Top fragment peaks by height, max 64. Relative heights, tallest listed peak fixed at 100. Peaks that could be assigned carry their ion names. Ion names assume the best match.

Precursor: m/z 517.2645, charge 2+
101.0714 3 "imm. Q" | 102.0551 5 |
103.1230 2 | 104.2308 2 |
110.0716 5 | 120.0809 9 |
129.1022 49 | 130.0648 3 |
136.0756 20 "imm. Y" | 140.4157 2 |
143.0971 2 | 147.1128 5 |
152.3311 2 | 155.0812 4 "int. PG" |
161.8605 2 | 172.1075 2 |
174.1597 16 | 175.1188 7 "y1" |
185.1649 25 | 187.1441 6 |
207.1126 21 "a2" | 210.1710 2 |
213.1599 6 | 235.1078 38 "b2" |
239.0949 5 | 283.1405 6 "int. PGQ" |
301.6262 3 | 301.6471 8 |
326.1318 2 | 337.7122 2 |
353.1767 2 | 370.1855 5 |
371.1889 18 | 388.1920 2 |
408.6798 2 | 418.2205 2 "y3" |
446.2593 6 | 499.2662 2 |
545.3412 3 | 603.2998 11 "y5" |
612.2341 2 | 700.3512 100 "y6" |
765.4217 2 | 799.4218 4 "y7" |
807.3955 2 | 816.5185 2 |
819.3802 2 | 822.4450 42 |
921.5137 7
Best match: YAVPGQWGR (confidence 98%)
Molecular formula: C48H68N14O12; Precursor mass error: +0.3 ppm; Neutral mass: 1032.514 Da; Residues the ladder does not order: Y1-A2, G5-Q6, W7-G8

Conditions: Digestion enzyme: trypsin. Measured on Q Exactive HF-X. Fragment peaks have been charge-reduced to 1+ wherever their charge could be determined.